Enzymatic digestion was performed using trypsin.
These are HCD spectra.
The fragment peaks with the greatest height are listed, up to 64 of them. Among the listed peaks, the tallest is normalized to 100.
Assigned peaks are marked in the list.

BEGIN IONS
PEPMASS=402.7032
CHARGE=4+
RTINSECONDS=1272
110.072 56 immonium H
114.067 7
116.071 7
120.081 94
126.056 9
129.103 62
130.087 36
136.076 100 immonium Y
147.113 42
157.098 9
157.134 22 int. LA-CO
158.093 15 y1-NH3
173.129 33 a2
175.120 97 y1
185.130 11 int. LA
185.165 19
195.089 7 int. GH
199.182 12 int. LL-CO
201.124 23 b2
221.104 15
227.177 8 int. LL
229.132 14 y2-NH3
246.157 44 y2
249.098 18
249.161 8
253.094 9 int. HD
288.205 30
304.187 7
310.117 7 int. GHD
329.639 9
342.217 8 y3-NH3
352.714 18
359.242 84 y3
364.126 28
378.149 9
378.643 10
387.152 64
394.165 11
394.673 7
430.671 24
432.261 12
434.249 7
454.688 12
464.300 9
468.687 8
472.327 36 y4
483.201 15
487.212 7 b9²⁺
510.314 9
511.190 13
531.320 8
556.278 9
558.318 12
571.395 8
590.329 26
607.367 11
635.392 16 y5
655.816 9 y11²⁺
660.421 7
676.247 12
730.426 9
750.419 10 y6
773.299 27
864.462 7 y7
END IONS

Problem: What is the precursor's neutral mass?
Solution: 1606.784 Da [(m/z − 1.00728) × 4].

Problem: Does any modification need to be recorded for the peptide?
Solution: No, there is none to report.

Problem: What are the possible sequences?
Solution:
1) ISPGHDHNDYLLAR, almost certain